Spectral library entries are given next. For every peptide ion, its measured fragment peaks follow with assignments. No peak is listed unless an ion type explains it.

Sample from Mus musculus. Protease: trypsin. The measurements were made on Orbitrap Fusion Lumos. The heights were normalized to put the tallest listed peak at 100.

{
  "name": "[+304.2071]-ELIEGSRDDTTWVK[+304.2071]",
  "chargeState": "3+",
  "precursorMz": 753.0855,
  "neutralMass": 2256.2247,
  "peak_list": [[159.091, 37, "imm W"], [305.216, 40, "intact tag"], [406.267, 14, "a1"], [434.258, 44, "b1"], [451.323, 100, "y1"], [547.341, 49, "b2"], [550.391, 63, "y2"], [602.828, 10, "b8^2+"], [660.340, 36, "b9^2+"], [734.894, 20, "y10^2+"], [736.473, 25, "y3"], [789.467, 39, "b4"], [846.491, 11, "b5"], [854.436, 24, "b12^2+"], [912.494, 10, "y13^2+"], [933.525, 10, "b6"], [938.566, 25, "y5"], [1319.688, 14, "b9"]]
}
Posterior probability: 99%

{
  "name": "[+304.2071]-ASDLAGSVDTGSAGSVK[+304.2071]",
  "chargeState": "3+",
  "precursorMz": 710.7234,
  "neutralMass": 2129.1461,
  "peak_list": [[145.062, 9, "GS internal"], [217.083, 12, "DT internal"], [305.216, 10, "intact tag"], [359.158, 9, "GSVD internal"], [376.254, 18, "b1"], [451.323, 100, "y1"], [550.392, 31, "y2"], [578.312, 92, "b3"], [637.423, 38, "y3"], [691.398, 94, "b4"], [694.448, 59, "y4"], [762.430, 73, "b5"], [765.484, 20, "y5"], [819.458, 34, "b6"], [878.493, 10, "a7"], [888.475, 51, "b7-H2O"], [906.493, 48, "b7"], [909.534, 11, "y7"], [987.548, 13, "b8-H2O"], [1005.555, 10, "b8"], [1120.573, 14, "b9"]]
}
Posterior probability: 99%

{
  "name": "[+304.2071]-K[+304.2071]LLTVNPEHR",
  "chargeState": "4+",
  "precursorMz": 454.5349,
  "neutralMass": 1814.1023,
  "peak_list": [[110.072, 71, "imm H"], [158.094, 7, "y1-NH3"], [175.120, 53, "y1"], [269.643, 14, "y4^2+"], [295.153, 8, "y2-NH3"], [305.216, 28, "intact tag"], [312.179, 55, "y2"], [369.262, 63, "b1^2+"], [425.806, 100, "b2^2+"], [441.223, 19, "y3"], [482.349, 69, "b3^2+"], [523.865, 39, "b4-H2O^2+"], [532.873, 57, "b4^2+"], [538.276, 67, "y4"], [582.405, 12, "b5^2+"], [635.295, 8, "y5-NH3"], [652.322, 25, "y5"]]
}
Posterior probability: 99%